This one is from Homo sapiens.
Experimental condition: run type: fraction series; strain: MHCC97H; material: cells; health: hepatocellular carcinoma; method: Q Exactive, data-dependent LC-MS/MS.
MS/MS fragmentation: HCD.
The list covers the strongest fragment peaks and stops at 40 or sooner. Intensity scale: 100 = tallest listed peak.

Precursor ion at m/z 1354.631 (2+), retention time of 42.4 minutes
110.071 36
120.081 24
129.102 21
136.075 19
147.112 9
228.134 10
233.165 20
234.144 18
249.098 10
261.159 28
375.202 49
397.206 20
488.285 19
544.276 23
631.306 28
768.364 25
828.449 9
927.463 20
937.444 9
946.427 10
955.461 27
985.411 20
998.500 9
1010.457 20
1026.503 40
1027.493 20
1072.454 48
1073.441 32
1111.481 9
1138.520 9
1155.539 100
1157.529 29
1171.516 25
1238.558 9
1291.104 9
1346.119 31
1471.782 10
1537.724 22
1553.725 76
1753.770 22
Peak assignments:
m/z 147.11: y1
m/z 234.14: y2
m/z 397.21: y3
m/z 544.28: y4
m/z 631.31: y5
m/z 768.36: y6
m/z 985.41: y8
m/z 1072.45: y9
m/z 1171.52: y10
m/z 1553.73: y13
m/z 261.16: b2
m/z 375.20: b3
m/z 488.29: b4
m/z 955.46: b8
m/z 1026.50: b9
m/z 1155.54: b10
m/z 1537.72: b13
m/z 129.10: y1-H2O
m/z 937.44: b8-H2O
m/z 1138.52: b10-NH3
m/z 233.17: a2
m/z 927.46: a8
m/z 998.50: a9
m/z 1346.12: precursor-NH3++
m/z 228.13: int. NI
m/z 110.07: imm. H
m/z 120.08: imm. F
m/z 136.08: imm. Y
Best hit: LFNISDQHAEPWVVSGC(+57.02)HSFYSK, 0.99
Molecular formula: C123H174N32O36S | Explained intensity: 81% | Protein match: Anaphase-promoting complex subunit 7 (ANAPC7, Q9UJX3) | Organism: Homo sapiens